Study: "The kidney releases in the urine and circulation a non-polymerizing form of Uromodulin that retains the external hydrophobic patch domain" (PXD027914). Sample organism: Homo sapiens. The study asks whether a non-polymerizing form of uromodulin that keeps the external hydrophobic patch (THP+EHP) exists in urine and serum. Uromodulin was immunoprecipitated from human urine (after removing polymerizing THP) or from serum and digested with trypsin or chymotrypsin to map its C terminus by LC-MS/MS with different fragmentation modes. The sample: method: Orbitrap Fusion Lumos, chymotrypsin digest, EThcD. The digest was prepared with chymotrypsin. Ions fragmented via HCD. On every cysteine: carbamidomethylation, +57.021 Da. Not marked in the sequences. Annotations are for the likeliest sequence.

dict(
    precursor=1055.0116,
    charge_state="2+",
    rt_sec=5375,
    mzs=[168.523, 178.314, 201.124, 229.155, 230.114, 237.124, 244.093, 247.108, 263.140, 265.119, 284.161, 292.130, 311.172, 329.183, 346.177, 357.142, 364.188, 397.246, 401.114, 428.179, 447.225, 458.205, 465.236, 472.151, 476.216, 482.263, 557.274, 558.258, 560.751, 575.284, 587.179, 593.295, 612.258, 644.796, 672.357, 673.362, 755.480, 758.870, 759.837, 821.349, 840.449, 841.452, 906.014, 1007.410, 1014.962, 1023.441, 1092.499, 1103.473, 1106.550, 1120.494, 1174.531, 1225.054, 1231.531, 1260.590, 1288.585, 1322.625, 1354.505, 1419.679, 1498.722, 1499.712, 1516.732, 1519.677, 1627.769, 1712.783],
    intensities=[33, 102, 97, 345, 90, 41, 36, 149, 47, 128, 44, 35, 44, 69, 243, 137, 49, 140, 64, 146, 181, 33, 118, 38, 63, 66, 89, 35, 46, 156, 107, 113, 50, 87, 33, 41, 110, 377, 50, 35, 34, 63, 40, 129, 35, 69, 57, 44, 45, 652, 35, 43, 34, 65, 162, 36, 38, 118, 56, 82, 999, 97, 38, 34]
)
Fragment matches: int TV = 201.124; y(2) = 229.155; int TQ = 230.114; a(2) = 237.124; int EN = 244.093; b(2)-H2O = 247.108; b(2) = 265.119; int VTQ-H2O = 311.172; int VTQ = 329.183; b(3)-H2O = 346.177; b(3) = 364.188; y(4) = 397.246; b(4)-H2O = 447.225; b(4) = 465.236; b(5)-H2O = 575.284; b(5) = 593.295; y(14)++ = 758.870; y(10) = 1106.550; y(12) = 1322.625; y(13) = 1419.679; y(14)-H2O = 1498.722; y(14)-NH3 = 1499.712; y(14) = 1516.732; y(15)-NH3 = 1627.769; b(15) = 1712.783
Call: YTVTQPPTDTDENHLPAPL
Match confidence: 99%
Monoisotopic mass: 2108.0062 Da; Mass error: +1.2 ppm; Intensity explained: 55%; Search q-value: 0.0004; Protein match: FRAS1-related extracellular matrix protein 2 (FREM2, Q5SZK8); Protein's organism: Homo sapiens; Neutral mass: 2108.009 Da; Cleavage: one end was not made by the enzyme; Order not shown by the fragments: Y1-T2, T8-D9, T10-L15, P16-A17, P18-L19